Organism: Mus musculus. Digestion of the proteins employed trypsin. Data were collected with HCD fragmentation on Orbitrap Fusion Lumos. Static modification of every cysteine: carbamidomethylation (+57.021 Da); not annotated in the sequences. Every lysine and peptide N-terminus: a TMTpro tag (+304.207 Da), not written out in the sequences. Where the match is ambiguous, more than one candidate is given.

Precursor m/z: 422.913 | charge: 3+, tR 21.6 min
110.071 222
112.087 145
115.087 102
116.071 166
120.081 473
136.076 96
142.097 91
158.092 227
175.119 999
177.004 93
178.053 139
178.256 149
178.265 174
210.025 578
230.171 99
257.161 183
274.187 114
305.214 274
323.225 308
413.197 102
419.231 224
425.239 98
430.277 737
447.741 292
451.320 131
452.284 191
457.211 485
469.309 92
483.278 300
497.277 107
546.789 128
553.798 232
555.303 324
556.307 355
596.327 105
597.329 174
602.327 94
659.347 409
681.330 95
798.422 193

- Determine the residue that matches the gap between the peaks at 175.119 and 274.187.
  The gap comes to 99.068. The residue that fits is valine (V), residue mass 99.068.

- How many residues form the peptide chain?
  9 residues long.

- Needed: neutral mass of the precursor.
  1265.717 Da. Working: subtract the proton mass 1.00728 from the m/z, then multiply by 3.

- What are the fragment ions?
  175.119: y1 +R
274.187: y2 +V
430.277: y4 +GV
602.327: y6 +GD
659.347: y7 +G
452.284: b1 +F
419.231: b5++
447.741: b6++ +G
497.277: b7++ +V
158.092: y1-NH3
257.161: y2-NH3
798.422: y8-NH3
112.087: Imm-R-NH3
120.081: Imm-F
305.214: whole tag

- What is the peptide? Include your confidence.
  FRGGDGVVR (prob. 99%)

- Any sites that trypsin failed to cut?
  After R2; 1 in total.

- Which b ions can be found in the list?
  b1, b5, b6 and b7.